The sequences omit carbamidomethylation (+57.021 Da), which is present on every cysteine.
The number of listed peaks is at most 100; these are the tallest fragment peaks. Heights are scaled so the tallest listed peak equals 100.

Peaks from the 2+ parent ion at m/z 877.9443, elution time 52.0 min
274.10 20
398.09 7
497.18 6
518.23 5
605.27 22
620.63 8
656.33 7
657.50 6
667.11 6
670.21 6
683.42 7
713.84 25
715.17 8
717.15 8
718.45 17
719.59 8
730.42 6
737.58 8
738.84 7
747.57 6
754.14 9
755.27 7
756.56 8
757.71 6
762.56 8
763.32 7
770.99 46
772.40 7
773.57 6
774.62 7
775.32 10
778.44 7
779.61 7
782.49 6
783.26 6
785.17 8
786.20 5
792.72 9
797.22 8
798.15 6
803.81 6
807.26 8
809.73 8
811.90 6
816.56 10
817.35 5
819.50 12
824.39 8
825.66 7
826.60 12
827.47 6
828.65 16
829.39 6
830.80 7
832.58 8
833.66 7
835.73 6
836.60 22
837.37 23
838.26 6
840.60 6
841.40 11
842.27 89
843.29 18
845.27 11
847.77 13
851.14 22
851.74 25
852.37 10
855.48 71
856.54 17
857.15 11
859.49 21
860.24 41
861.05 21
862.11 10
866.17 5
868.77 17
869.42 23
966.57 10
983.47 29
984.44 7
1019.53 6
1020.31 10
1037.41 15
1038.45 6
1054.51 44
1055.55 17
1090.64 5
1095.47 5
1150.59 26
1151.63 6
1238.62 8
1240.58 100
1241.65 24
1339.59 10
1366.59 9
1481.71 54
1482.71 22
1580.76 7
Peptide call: TLNSVWAQHLSEDVR (prob. 99%)
Mods: none
Calculated mass: 1753.8747 Da
Precursor mass error: -0.4 ppm
Intensity explained: 48%
Measured neutral mass: 1753.874 Da
Order not shown by the fragments: T1-L2
Labelled peaks: y2 = 274.10, b4-H2O = 398.09, b5-H2O = 497.18, y4 = 518.23, y5 = 605.27, b6-H2O = 683.42, y12^2 = 713.84, y6 = 718.45, y6 13C = 719.59, y13^2 = 770.99, b7 = 772.40, y7-H2O = 837.37, y7-H2O 13C = 838.26, y7 = 855.48, y7 13C = 856.54, p-H2O^2 = 868.77, y8 = 983.47, y8 13C = 984.44, b9-H2O = 1019.53, b9 = 1037.41, b9 13C = 1038.45, y9 = 1054.51, y9 13C = 1055.55, b10 = 1150.59, b10 13C = 1151.63, y10 = 1240.58, y10 13C = 1241.65, y11 = 1339.59, b12 = 1366.59, b13 = 1481.71, b13 13C = 1482.71, b14 = 1580.76

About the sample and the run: Only two runs are present: one labelled as a control and one labelled 'PDSSalt', probably a salt treatment or a different sample type. Digestion was done with trypsin. Ions fragmented via CID. Fragments were measured at unit resolution, so match them within 0.5 m/z.